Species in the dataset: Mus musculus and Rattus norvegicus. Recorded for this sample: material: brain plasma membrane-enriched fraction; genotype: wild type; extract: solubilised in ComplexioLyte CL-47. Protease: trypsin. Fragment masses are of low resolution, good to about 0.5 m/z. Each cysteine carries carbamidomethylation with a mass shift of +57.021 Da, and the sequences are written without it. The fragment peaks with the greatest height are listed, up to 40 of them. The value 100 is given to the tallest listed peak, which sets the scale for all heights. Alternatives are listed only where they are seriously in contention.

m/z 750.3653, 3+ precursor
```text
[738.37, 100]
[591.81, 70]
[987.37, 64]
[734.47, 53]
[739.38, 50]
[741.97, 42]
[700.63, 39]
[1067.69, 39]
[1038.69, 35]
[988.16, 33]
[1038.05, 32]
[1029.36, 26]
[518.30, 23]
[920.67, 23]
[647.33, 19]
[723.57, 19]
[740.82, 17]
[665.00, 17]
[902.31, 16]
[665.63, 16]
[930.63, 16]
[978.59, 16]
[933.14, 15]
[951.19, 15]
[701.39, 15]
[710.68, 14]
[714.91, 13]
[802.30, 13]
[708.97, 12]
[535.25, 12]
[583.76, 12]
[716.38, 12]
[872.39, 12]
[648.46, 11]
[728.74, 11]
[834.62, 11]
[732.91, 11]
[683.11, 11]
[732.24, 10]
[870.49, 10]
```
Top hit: QNAAEQNANQIFSVSEEITR
Confidence: 0.90
Mods: none
Calculated mass: 2248.0720 Da
Cleavages seen: 10 of 19
Observed mass: 2248.074 Da
Marked peaks:
518.30 y4
647.33 y5 +E
734.47 y6 +S
920.67 y8 +SV
1067.69 y9 +F
933.14 y16++
535.25 b10++
591.81 b11++ +I
665.63 b12++ +F
708.97 b13++ +S
802.30 b15++ +VS
987.37 b18++ +EEI
1038.05 b19++ +T
716.38 y6-H2O
978.59 b18-H2O++
738.37 b7-H2O or y13-H2O++